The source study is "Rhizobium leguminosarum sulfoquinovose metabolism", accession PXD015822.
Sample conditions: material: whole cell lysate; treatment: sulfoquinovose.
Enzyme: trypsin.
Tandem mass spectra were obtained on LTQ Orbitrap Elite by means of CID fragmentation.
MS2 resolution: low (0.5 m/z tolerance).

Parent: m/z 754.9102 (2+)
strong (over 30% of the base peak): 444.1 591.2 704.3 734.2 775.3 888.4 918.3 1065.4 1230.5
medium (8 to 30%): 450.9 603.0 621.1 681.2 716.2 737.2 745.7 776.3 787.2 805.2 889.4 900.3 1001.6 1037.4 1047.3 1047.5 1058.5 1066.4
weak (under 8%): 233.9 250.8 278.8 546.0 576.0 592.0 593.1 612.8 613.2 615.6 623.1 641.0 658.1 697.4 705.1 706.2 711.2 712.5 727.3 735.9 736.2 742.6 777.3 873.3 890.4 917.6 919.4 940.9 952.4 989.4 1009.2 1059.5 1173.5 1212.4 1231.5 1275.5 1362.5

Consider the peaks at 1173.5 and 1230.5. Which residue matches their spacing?
For a gap of 57.0, the match is glycine (G), with residue mass 57.0.

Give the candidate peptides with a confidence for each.
FMGDGLLAIFPLSK
Confidence in the match: secure
Also possible: none close

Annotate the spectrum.
y2 at 233.9 | b2 at 278.8 | y4 at 444.1 | b4 at 450.9 | y5 at 591.2 | y5 isotope at 592.0 | b6-H2O at 603.0 | y12 2+ at 615.6 | b6 at 621.1 | y13 2+ at 681.2 | y6 at 704.3 | y6 isotope at 705.1 | a7 at 706.2 | b7-H2O at 716.2 | b7 at 734.2 | prec-H2O 2+ at 745.7 | y7 at 775.3 | y7 isotope at 776.3 | b8-H2O at 787.2 | b8 at 805.2 | y8 at 888.4 | y8 isotope at 889.4 | b9-H2O at 900.3 | b9 at 918.3 | b9 isotope at 919.4 | y9 at 1001.6 | a10 at 1037.4 | b10-H2O at 1047.3 | y10 at 1058.5 | y10 isotope at 1059.5 | b10 at 1065.4 | b10 isotope at 1066.4 | y11 at 1173.5 | y12-H2O at 1212.4 | y12 at 1230.5 | y12 isotope at 1231.5 | b12 at 1275.5 | b13 at 1362.5

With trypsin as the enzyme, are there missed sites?
There are none.

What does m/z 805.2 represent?
m/z 805.2 is labelled b8, which refers to the first 8 residues (FMGDGLLA), charge 1+.

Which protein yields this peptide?
Adenylate cyclase (GGE16_006407, A0AAE2MS08, Rhizobium leguminosarum), residues 274 to 287; number of other genes with the same peptide: 10.

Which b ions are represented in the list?
b2, b4, b6, b7, b8, b9, b10, b12 and b13.